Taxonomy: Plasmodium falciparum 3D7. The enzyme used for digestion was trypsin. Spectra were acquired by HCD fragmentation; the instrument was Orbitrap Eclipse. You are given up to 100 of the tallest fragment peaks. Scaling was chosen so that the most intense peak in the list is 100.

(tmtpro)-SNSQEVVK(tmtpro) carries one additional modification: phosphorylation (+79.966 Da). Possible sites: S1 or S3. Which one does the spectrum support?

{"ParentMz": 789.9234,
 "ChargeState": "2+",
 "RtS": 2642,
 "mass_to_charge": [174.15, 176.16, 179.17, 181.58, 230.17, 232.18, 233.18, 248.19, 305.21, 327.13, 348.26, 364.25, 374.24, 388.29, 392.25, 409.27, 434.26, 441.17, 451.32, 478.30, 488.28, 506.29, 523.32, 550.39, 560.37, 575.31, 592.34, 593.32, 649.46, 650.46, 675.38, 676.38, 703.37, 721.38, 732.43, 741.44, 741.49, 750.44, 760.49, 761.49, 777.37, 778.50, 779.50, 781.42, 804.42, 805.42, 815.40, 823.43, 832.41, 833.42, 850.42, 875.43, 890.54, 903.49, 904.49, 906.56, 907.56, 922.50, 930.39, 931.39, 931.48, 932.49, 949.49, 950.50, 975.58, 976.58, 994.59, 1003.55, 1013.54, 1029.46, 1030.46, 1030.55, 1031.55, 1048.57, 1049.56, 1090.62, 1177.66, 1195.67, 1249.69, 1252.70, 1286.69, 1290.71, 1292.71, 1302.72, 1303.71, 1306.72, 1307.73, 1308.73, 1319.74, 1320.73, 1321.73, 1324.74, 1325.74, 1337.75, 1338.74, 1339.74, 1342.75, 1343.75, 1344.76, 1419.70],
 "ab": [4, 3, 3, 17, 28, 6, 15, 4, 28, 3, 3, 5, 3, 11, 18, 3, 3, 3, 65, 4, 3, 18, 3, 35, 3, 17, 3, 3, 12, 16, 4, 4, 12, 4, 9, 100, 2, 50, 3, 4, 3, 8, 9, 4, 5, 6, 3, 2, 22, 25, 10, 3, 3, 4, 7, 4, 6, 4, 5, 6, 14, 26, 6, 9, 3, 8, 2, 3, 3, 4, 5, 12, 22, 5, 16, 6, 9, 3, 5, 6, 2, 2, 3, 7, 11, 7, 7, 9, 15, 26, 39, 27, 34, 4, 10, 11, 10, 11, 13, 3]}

Putting the modification on S3 matches b1 at 392.25 and b2 at 506.29; putting it on S1 does not. The site is S3, that is, (tmtpro)-SNS(ph)QEVVK(tmtpro).

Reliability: firm
Annotated peaks: intact tag (305.21), a1 (364.25), b1 (392.25), y1 (451.32), a2 (478.30), b2-H2O (488.28), b2 (506.29), y2 (550.39), b3-H3PO4 (575.31), y3 (649.46), b4-H3PO4 (703.37), y4-H2O (760.49), y4 (778.50), b5-H3PO4 (832.41), y5 (906.56), b5 (930.39), b5 isotope (931.39), b6-H3PO4 (931.48), y6-H3PO4 (975.58), b6 (1029.46), b7-H3PO4 (1030.55)